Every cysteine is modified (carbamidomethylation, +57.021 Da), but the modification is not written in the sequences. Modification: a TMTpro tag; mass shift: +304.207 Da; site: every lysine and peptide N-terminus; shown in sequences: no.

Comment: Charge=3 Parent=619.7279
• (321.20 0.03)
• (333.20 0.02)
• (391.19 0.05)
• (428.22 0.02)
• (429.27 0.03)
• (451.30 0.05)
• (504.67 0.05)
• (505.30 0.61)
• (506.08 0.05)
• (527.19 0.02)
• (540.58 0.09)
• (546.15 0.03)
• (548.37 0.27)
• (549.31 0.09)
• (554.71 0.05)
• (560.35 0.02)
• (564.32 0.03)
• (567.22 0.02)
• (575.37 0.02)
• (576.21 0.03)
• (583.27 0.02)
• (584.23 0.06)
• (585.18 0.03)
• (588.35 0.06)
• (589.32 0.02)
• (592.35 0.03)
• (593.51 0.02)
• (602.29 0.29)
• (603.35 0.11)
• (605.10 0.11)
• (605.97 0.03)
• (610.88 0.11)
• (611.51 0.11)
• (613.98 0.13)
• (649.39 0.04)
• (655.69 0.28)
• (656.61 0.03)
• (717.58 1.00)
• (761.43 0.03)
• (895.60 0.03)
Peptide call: GILPPILAETPK (90%)
Monoisotopic mass: 1856.1632 Da | Mass error: -0.7 ppm | Matched intensity: 44% | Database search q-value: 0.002 | Stretches of unproven order: G1-L3, P4-I6
Ion assignments:
  451.30 y1
  505.30 b7++
  540.58 b8++
  548.37 y2
  549.31 y2 iso1
  560.35 a3
  588.35 b3
  589.32 b3 iso1
  605.10 b9++
  613.98 precursor-H2O+++
  649.39 y3
  655.69 b10++
  761.43 y4-NH3
  895.60 b6

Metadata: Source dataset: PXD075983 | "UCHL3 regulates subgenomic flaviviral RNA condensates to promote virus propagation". Source organism: Homo sapiens. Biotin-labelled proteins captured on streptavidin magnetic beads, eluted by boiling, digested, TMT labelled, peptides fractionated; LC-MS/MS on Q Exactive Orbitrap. Recorded for this sample: strain: HEK293; material: streptavidin pulldown of cell lysate; extract: biotinylated proteins (BASU proximity labelling, streptavidin enrichment); mixed conditions: ZIKV sfRNA-BoxB or control RNA motif, Zika virus or mock infection. The enzyme used for digestion was trypsin. Peptides were fragmented with CID and the spectra were recorded on Q Exactive HF. Fragment tolerance: 0.5 m/z.